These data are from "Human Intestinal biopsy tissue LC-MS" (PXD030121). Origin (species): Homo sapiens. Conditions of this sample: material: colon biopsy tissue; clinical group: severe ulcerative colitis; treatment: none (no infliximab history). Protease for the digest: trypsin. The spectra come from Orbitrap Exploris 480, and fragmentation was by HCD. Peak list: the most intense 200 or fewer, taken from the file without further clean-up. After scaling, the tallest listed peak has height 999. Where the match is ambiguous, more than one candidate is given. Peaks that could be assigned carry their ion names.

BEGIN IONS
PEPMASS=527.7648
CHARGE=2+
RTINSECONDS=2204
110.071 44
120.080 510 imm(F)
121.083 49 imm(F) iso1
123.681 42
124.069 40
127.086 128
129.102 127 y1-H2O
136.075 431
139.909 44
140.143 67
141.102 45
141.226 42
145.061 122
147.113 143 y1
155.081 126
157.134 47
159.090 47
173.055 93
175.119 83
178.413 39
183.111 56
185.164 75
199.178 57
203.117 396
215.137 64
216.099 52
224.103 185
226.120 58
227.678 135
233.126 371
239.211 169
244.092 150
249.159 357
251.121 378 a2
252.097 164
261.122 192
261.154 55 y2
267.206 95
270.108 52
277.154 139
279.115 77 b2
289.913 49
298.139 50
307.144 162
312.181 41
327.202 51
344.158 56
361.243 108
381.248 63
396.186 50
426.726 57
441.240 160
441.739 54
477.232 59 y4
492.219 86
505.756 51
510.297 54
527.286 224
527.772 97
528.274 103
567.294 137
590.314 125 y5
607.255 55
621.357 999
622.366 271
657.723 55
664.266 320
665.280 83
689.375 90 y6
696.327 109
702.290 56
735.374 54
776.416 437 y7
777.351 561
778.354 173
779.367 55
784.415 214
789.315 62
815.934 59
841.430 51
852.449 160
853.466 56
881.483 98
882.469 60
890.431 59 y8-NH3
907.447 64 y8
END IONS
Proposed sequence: FMSVLDTNK [0.99]
Monoisotopic mass: 1053.5165 Da; Share of listed intensity explained: 19%; Bond coverage: 7 of 8; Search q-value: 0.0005; Organism: Homo sapiens